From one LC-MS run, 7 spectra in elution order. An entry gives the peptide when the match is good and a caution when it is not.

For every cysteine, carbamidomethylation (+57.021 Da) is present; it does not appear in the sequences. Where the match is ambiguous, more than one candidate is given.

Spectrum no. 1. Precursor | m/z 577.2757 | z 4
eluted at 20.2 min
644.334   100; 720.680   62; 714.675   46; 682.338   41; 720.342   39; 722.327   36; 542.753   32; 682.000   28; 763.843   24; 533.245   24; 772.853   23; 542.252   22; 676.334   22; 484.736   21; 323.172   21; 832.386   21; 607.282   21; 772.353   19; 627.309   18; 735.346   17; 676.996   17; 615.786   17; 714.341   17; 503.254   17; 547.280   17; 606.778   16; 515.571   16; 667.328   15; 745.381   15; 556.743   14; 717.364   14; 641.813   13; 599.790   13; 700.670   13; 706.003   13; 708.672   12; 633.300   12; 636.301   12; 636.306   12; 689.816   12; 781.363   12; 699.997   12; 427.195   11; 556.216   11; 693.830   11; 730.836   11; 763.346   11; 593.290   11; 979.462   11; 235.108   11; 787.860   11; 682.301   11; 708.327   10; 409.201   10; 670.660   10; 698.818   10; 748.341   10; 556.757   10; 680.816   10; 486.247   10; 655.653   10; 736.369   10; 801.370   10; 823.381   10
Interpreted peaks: nothing assigned
Call: unidentified

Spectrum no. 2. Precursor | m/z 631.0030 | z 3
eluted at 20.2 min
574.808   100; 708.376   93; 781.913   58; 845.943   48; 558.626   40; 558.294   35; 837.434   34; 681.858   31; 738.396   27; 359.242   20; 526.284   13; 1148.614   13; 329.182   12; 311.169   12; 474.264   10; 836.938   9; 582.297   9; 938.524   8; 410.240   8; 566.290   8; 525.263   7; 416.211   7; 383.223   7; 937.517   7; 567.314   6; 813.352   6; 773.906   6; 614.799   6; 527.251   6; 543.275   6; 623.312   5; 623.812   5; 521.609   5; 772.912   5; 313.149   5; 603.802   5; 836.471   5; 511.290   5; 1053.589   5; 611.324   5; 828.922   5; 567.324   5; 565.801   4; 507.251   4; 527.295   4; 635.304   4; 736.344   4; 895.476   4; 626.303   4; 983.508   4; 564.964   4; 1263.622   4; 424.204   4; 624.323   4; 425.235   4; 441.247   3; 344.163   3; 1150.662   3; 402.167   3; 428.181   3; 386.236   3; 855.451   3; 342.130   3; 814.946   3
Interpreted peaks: nothing assigned
Call: no reliable match

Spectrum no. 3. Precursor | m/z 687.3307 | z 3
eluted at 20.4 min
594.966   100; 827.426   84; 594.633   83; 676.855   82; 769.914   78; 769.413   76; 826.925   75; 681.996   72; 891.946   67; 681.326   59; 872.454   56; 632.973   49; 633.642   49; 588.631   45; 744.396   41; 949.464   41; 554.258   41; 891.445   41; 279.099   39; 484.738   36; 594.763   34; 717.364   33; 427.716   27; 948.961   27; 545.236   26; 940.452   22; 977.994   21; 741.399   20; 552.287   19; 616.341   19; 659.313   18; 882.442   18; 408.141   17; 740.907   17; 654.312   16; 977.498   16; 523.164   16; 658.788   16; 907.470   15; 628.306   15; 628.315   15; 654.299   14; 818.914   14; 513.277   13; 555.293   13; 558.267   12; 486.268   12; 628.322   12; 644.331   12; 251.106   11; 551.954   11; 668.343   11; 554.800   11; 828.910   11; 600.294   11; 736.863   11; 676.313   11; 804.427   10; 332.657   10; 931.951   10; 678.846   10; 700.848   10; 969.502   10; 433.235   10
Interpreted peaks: nothing assigned
Call: no confident match

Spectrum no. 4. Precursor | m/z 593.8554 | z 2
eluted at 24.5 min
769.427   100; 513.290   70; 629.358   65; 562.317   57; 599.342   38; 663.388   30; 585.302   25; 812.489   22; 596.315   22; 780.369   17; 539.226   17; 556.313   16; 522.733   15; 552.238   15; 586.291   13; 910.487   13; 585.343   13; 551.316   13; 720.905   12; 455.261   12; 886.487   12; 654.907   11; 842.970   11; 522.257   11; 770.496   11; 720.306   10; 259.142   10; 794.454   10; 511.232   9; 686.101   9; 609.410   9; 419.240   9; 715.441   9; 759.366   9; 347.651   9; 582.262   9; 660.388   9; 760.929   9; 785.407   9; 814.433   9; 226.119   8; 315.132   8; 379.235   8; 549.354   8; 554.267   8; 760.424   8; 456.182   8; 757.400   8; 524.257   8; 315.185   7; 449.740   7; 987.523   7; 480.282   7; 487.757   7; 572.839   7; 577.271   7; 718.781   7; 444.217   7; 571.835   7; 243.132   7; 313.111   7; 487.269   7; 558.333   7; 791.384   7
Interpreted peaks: nothing assigned
Call: unknown

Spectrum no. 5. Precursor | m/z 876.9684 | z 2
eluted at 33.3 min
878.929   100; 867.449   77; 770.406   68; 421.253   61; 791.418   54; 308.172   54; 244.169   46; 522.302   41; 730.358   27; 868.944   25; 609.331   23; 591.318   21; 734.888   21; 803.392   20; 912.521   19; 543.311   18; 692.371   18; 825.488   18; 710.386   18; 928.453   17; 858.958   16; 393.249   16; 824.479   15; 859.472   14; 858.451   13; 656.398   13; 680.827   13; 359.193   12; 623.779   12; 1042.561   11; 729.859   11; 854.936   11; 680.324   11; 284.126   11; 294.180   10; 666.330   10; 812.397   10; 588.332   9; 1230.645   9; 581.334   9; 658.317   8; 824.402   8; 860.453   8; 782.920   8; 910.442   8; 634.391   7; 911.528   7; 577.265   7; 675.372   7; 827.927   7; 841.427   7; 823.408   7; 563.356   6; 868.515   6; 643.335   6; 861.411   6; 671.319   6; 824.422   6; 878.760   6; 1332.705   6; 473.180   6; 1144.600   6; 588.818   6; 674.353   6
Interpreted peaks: nothing assigned
Call: unidentified
Some peaks fit a peptide that may have been co-isolated: GIHLTSTMSPAIALDPK (2+), giving b3 308.172, y3 359.193, b4 421.253, b5 522.302, y5 543.311, b6 609.331, y6 656.398, b7 710.386, b8 841.427, b9 928.453, y10 1042.561, y12 1230.645

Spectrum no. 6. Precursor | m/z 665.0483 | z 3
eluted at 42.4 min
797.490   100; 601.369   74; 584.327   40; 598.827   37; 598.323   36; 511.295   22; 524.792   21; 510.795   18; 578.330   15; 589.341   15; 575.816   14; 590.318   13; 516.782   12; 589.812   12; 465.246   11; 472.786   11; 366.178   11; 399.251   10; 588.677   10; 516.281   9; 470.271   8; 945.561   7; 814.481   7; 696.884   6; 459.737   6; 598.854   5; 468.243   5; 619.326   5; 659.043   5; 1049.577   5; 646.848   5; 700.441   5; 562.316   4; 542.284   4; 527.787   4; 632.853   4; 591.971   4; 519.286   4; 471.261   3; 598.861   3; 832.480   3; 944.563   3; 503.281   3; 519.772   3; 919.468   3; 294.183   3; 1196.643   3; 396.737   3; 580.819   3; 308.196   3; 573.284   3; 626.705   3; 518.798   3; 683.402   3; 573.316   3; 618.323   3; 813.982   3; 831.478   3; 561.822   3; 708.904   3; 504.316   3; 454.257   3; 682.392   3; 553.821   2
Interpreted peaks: nothing assigned
Call: unassigned
Some peaks fit a peptide that may have been co-isolated: DLHVIKDNLFPVPPLFK (3+), giving y2 294.183, b3 366.178, b4 465.246, y4 504.316, b5 578.330, y5 601.369, y6 700.441, y7 797.490, y8 944.563

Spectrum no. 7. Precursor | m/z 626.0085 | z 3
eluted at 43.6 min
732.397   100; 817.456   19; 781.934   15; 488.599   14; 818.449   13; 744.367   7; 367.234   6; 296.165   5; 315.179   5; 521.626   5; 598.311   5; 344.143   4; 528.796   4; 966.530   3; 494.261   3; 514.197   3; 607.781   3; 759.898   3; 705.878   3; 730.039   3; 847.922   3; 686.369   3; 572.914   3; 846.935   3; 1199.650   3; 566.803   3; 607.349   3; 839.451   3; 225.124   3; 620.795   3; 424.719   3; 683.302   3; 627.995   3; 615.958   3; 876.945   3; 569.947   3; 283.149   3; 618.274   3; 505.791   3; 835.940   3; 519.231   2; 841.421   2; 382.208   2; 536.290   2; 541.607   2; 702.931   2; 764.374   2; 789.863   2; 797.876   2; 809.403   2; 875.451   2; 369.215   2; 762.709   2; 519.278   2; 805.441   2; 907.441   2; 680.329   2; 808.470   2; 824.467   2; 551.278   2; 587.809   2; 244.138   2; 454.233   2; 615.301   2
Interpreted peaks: {"225.124": "b2-H2O", "296.165": "b3-H2O", "494.261": "y4", "521.626": "y13³⁺", "607.349": "y5", "732.397": "y12²⁺", "744.367": "int PFRVED", "781.934": "y13²⁺", "817.456": "y14²⁺"}
Call: ELAVPFRVEDIIEFAK (confidence 0.90)

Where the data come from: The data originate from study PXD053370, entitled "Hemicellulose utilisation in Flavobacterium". The origin of the sample is Flavobacterium sp. F52. Sample conditions: strain: DSM2064 (UW101); material: whole cells; medium: minimal A medium with xyloglucan. Cleaved with trypsin. Data acquired on Orbitrap Fusion.